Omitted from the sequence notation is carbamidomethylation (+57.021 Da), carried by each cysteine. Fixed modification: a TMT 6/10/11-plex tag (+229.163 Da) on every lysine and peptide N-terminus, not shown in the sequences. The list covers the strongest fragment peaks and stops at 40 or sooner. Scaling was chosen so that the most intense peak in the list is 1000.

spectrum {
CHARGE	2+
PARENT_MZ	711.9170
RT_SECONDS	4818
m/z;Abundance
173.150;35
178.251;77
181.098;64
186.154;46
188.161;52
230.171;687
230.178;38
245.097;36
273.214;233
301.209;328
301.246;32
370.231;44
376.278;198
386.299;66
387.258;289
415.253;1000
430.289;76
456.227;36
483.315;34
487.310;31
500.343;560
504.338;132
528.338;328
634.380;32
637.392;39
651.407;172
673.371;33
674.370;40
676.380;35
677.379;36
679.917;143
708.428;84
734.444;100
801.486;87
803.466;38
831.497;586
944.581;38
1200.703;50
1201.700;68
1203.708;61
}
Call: ANIPM[+15.9949]FQK - almost certain, 99%
Modifications: oxidation on M5 | Molecular formula: C59[13C]8H109N13[15N]2O16S | Mass error: +6.2 ppm | Matched intensity: 82% | Backbone bonds with an ion: 6 of 7 | Protein match: ATP-dependent endonuclease of the OLD family-like protein (Dhaf_4449, B8FVQ2) | Location: 423-430 | Species: Desulfitobacterium hafniense | Neutral mass: 1421.819 Da | Order taken from the database: P4-M5
What each peak is:
tag ion	230.171
PM[+15.9949] internal	245.097
a1	273.214
b1	301.209
y1	376.278
a2	387.258
b2	415.253
y2-NH3	487.310
a3	500.343
y2	504.338
b3	528.338
y3-NH3	634.380
y3	651.407
p-CH4SO(2+)	679.917
b5-CH4SO	708.428
y4-CH4SO	734.444
y5-CH4SO	831.497
y6-CH4SO	944.581

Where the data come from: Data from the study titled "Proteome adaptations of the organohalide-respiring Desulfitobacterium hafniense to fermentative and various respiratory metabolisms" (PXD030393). Species of origin: Desulfitobacterium hafniense DCB-2. Sample conditions: strain: DCB-2; material: cells; extract: OFF-Gel peptide fraction; fraction: 12. Protease used: trypsin. Acquisition: HCD on Orbitrap Fusion Lumos.